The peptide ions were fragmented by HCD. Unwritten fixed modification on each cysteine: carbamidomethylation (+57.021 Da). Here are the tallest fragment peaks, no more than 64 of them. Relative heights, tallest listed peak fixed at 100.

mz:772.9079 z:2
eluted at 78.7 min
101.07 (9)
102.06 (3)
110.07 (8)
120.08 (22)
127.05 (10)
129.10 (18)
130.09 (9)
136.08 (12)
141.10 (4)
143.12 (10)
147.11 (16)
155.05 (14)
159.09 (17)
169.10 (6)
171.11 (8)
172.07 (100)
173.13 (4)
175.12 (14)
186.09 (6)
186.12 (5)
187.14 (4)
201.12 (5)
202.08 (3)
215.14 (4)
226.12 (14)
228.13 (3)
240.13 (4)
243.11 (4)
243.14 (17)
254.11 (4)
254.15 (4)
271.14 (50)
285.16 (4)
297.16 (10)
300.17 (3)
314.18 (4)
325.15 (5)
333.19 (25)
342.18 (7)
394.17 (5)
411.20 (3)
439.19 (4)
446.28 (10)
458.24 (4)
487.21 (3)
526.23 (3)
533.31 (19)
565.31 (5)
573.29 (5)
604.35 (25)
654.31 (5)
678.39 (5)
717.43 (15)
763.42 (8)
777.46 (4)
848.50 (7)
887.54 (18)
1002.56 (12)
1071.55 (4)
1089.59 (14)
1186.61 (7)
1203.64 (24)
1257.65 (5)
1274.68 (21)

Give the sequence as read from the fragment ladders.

Precursor m/z = 772.9079, charge = 2+, neutral mass = 1543.801 Da.

y ions: C-terminus first, starting mass water plus a proton (19.018):
y1 147.11: +128.09 = K
y2 333.19: +186.08 = W
y3 446.28: +113.09 = L/I
y4 533.31: +87.03 = S
y5 604.35: +71.04 = A
y6 717.43: +113.08 = L/I
y8 887.54: +170.11 = a gap that fits A + V, or G + L/I (order open)
y9 1002.56: +115.02 = D
y10 1089.59: +87.03 = S
y11 1203.64: +114.05 = N
y12 1274.68: +71.04 = A
Subtract the last y ion from the whole peptide (MH+): 270.13 = a gap that fits N + R (order open)

Beginning at a proton (1.007), read the b ions from the N-terminus:
b2 172.07: +171.06 = a gap that fits G + N (order open)
b3 271.14: +99.07 = V
b4 342.18: +71.04 = A

The steps fix <171.06>VANSD<170.11>LASLWK, where a mass stands for residues that they leave open. L stands for leucine or isoleucine, which have the same mass.

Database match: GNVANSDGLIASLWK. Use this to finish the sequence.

Gap 171.06 -> GN (171.064)
Gap 170.11 -> GL (170.106)
The whole peptide comes to 1543.799 Da, against 1543.801 measured.

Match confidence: almost certain, 99%
Identified fragments: y1-H2O = 129.10, y1-NH3 = 130.09, VA-CO internal = 143.12, y1 = 147.11, b2-NH3 = 155.05, imm W = 159.09, VA internal = 171.11, b2 = 172.07, SL-CO internal = 173.13, AN internal = 186.09, SL internal = 201.12, NS internal = 202.08, a3 = 243.14, b3-NH3 = 254.11, b3 = 271.14, NVA internal = 285.16, LW internal = 300.17, a4 = 314.18, b4-NH3 = 325.15, y2 = 333.19, b4 = 342.18, b5-NH3 = 439.19, y3 = 446.28, ASLW internal = 458.24, b6-NH3 = 526.23, y4 = 533.31, y5 = 604.35, y6 = 717.43, y8 = 887.54, y9 = 1002.56, y10 = 1089.59, y11-NH3 = 1186.61, y11 = 1203.64, y12-NH3 = 1257.65, y12 = 1274.68